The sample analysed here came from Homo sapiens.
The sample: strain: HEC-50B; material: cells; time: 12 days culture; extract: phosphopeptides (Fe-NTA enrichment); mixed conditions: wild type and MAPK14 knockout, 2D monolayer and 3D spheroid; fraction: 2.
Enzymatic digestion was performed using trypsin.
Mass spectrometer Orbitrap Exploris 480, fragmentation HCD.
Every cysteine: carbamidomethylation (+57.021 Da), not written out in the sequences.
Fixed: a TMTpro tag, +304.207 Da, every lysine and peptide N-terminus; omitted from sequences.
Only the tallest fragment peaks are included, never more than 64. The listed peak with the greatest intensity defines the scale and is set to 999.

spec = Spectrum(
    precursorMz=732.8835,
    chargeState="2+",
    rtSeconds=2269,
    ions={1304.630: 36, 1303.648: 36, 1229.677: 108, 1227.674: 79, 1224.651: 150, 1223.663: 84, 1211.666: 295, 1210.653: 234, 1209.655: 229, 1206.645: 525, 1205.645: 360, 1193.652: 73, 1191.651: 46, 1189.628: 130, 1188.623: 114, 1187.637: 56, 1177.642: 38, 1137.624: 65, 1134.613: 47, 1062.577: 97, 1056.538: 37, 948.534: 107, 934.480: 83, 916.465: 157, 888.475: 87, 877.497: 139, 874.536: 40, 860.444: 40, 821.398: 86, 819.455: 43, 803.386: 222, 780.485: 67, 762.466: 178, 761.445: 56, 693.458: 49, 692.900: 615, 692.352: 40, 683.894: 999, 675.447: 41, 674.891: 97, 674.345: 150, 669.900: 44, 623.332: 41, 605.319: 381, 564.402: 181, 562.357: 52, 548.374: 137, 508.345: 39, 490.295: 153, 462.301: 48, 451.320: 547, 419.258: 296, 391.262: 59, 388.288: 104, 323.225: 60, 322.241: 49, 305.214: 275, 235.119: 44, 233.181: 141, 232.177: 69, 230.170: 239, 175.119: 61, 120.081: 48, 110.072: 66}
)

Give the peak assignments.
y1	451.32
y2	564.40
y4	860.44
b1	419.26
b2	490.30
b3	605.32
y4-H3PO4	762.47
y5-H3PO4	877.50
y6-H3PO4	948.53
b4-H3PO4	674.35
b5-H3PO4	803.39
b6-H3PO4	916.47
a1	391.26
a2	462.30
parent-H3PO4²⁺	683.89
cleaved tag	305.21

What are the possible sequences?
NADS(+79.97)EIK
ID confidence: 0.99

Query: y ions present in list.
y1, y2 and y4.